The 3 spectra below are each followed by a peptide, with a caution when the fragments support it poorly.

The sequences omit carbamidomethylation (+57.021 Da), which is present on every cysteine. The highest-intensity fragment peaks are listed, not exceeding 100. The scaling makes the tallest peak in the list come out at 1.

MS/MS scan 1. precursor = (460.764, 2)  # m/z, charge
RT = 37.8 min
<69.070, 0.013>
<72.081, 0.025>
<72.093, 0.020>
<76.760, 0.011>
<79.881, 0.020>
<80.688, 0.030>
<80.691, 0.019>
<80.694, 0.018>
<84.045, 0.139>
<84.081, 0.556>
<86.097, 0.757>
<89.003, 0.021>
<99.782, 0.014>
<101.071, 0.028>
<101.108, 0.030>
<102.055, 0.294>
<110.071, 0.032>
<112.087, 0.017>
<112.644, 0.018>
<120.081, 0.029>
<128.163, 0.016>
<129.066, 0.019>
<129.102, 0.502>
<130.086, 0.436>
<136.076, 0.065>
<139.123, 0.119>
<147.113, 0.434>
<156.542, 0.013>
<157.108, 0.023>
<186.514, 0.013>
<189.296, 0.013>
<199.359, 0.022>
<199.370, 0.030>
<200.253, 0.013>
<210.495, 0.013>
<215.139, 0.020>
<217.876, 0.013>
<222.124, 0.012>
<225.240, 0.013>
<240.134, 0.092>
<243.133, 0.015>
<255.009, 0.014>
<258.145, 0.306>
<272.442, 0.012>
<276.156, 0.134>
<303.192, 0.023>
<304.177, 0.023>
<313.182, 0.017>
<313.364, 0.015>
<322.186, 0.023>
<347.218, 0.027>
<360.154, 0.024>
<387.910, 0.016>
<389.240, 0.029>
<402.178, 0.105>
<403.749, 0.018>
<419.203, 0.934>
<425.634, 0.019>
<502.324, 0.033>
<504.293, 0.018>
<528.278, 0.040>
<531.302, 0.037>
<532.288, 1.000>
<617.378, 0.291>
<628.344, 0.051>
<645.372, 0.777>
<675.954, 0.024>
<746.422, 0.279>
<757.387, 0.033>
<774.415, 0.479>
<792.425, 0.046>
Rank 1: RFDILEK, high, 99%
Peak identities:
Imm-E-H2O	84.045
Imm-K-NH3	84.081
Imm-L/I	86.097
Imm-K	101.108
Imm-E	102.055
Imm-R-NH3	112.087
Imm-F	120.081
y1-H2O	129.102
y1-NH3	130.086
y1	147.113
internal LE-CO	215.139
internal LE	243.133
y2-H2O	258.145
y2	276.156
b2	304.177
y3	389.240
b3-NH3	402.178
b3	419.203
y4	502.324
a4	504.293
b4	532.288
a5	617.378
b5-NH3	628.344
b5	645.372
a6	746.422
b6-NH3	757.387
b6	774.415

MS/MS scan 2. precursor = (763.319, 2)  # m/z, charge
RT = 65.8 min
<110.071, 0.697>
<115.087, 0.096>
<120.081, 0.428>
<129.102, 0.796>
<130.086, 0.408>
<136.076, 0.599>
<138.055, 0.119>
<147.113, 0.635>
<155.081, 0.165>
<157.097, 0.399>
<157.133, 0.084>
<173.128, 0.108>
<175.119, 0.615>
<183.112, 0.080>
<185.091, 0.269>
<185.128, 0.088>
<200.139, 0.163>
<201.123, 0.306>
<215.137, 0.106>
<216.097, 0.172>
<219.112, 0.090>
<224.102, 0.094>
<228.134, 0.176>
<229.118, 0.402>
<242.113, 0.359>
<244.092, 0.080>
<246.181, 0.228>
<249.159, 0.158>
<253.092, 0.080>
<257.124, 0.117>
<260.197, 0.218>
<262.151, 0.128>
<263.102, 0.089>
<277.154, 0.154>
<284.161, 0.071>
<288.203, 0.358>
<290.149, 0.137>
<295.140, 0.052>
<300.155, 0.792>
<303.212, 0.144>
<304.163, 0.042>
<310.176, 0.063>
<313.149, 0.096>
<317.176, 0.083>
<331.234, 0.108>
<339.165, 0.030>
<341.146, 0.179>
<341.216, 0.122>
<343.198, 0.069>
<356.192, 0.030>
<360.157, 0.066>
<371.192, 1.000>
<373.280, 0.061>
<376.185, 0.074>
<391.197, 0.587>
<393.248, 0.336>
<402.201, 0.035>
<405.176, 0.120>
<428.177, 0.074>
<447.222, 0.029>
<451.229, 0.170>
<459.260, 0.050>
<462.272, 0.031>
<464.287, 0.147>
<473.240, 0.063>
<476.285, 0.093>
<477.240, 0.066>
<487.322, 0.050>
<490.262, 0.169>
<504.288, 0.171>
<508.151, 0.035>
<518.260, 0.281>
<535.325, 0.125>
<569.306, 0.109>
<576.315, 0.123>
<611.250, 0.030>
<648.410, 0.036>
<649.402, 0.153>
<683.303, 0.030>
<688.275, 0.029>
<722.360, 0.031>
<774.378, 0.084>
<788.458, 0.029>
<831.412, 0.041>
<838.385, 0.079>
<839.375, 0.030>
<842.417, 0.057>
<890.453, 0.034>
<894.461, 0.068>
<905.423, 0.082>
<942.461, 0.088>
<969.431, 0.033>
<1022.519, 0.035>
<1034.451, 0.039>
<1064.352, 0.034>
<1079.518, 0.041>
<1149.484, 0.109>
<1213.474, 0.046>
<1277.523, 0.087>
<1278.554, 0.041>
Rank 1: SPGADEMM[Oxidation]DNMALK, medium, 80%; else SPGADEM[Oxidation]MDNMALK, very low, 20%
Peak identities for the first candidate:
y1-H2O	129.102
y1-NH3	130.086
y1	147.113
a2	157.097
b2	185.091
b3-H2O	224.102
b3	242.113
y2	260.197
b4-H2O	295.140
b4	313.149
y3	331.234
b5	428.177
y4	462.272
y5	576.315
y7-CH4SO	774.378
y7	838.385
y8-CH4SO	905.423
y8	969.431
b10	1064.352
y10-CH4SO	1149.484
y10	1213.474

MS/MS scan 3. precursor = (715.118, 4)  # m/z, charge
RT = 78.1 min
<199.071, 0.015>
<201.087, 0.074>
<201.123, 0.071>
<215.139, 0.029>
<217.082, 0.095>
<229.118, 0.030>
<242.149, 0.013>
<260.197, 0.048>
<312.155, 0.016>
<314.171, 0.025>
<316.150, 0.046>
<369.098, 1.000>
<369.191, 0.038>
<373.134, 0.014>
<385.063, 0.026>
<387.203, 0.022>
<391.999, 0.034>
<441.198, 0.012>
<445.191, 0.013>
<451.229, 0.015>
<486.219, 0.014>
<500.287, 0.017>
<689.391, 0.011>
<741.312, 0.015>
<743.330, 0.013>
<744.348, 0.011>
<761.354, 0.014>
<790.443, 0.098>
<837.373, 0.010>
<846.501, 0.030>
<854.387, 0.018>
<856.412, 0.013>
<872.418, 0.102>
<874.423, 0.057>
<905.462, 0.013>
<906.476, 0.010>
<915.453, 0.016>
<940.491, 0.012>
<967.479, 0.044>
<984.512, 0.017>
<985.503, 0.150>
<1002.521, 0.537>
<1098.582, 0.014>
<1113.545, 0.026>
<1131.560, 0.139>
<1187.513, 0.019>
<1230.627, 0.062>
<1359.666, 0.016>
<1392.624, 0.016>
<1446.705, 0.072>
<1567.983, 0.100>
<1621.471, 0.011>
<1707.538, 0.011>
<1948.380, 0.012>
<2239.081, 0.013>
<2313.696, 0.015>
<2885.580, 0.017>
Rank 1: LSWLQEDLIAEISEVEPDTSRGEIK, high, 99%
Peak identities:
internal SE-H2O	199.071
internal AE	201.087
b2	201.123
internal SE	217.082
internal DL	229.118
internal LQ	242.149
y2	260.197
internal IAE	314.171
internal SEV	316.150
b3-H2O	369.191
internal QED	373.134
b3	387.203
internal VEPD	441.198
internal SEVE	445.191
internal LQED	486.219
b4	500.287
y6	689.391
y7	790.443
b7	872.418
y8	905.462
y24^3+	915.453
b8-H2O	967.479
y9-H2O	984.512
b8	985.503
y9	1002.521
b9	1098.582
y10-H2O	1113.545
y10	1131.560
y11	1230.627
y12	1359.666
y13	1446.705
b20-NH3	2239.081

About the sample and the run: The biological material was derived from Schistosoma mansoni. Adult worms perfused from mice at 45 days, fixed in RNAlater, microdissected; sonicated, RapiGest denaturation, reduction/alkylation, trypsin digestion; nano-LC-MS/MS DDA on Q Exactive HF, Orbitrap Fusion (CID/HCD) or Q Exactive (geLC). Protein digestion was performed with trypsin.